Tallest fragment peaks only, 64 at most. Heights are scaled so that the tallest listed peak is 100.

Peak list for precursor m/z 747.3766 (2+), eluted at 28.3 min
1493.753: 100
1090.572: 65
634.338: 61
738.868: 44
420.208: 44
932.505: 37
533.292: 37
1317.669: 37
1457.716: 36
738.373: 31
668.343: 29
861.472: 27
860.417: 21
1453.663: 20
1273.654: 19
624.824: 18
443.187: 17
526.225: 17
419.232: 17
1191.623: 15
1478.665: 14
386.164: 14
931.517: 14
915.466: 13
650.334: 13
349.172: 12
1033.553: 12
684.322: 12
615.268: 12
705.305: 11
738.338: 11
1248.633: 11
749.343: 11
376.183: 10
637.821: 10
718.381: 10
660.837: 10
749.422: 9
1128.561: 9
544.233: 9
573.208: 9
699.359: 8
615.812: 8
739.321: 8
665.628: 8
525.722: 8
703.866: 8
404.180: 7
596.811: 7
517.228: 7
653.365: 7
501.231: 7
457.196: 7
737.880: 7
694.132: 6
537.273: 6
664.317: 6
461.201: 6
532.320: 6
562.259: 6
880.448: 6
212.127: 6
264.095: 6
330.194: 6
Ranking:
#1 SASGTGTANLTIAN[+0.9840]SK	high, 95%
Modifications: deamidation on N14 | Elemental formula: C60H104N18O26 | Calculated mass: 1492.7369 Da | Share of listed intensity explained: 67% | Cleavages seen: 12 of 15 | Taxon: Flavobacterium johnsoniae | Measured neutral mass: 1492.739 Da
Labelled peaks:
1493.753  p
1090.572  y_11
634.338  y_6
738.868  p-NH3++
420.208  y_4
932.505  y_9
533.292  y_5
1317.669  y_14-H2O
738.373  p-H2O++
668.343  y_14++
861.472  y_8
860.417  b_10
624.824  y_13++
443.187  b_6-H2O
1191.623  y_12
386.164  b_5-H2O
915.466  y_9-NH3
349.172  y_3
1033.553  y_10
615.268  b_8-H2O
1248.633  y_13
376.183  a_5
1128.561  b_13-NH3
544.233  b_7-H2O
615.812  y_13-H2O++
703.866  y_15++
404.180  b_5
537.273  y_11-NH3++
461.201  b_6

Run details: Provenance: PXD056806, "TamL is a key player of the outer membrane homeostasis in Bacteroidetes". Derived from Flavobacterium johnsoniae. Experimental condition: medium: CYE medium. Enzymatic digestion was performed using trypsin. Instrument for these spectra: timsTOF Pro.